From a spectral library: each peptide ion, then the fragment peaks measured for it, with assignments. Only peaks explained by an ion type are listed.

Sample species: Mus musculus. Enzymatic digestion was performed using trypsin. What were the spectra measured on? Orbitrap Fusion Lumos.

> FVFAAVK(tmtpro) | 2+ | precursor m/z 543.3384
-----
451.3193 / 1.00 "y1"
120.0805 / 0.78 "imm(F)"
219.1488 / 0.55 "a2"
550.3875 / 0.40 "y2"
247.1436 / 0.36 "b2"
621.4246 / 0.35 "y3"
219.1125 / 0.26 "int. FA"
305.2140 / 0.22 "tag ion"
692.4614 / 0.17 "y4"
290.1494 / 0.17 "int. FAA"
191.1175 / 0.14 "int. FA-28"
394.2119 / 0.11 "b3"
839.5289 / 0.09 "y5"
318.1820 / 0.08 "int. VFA"
-----
Conf.: confident, 99%

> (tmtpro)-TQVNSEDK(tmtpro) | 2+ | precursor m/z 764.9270
-----
534.3198 / 1.00 "b2"
451.3192 / 0.85 "y1"
406.2614 / 0.73 "b1"
305.2139 / 0.63 "tag ion"
633.3879 / 0.53 "b3"
747.4304 / 0.39 "b4"
896.4622 / 0.38 "y5"
566.3461 / 0.36 "y2"
1078.5309 / 0.35 "b7"
782.4197 / 0.32 "y4"
605.3932 / 0.32 "a3"
506.3249 / 0.23 "a2"
378.2666 / 0.20 "a1"
516.3093 / 0.20 "b2-18"
995.5309 / 0.20 "y6"
963.5047 / 0.19 "b6"
695.3882 / 0.16 "y3"
834.4629 / 0.15 "b5"
879.4360 / 0.10 "y5-17"
719.4361 / 0.10 "a4"
806.4675 / 0.09 "a5"
1106.5632 / 0.08 "y7-17"
1123.5886 / 0.08 "y7"
935.5093 / 0.08 "a6"
-----
Conf.: confident, 99%

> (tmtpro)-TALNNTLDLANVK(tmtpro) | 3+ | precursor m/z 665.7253
-----
451.3193 / 1.00 "y1"
704.4250 / 0.45 "b4"
590.3823 / 0.44 "b3"
477.2985 / 0.40 "b2"
901.5015 / 0.35 "b6-18"
818.4670 / 0.29 "b5"
919.5151 / 0.29 "b6"
1147.6248 / 0.21 "b8"
305.2140 / 0.20 "tag ion"
1130.6022 / 0.18 "b8-17"
550.3874 / 0.18 "y2"
735.4670 / 0.17 "y4"
406.2614 / 0.13 "b1"
647.4022 / 0.08 "y3-17"
801.4414 / 0.07 "b5-17"
-----
Conf.: probable, 90%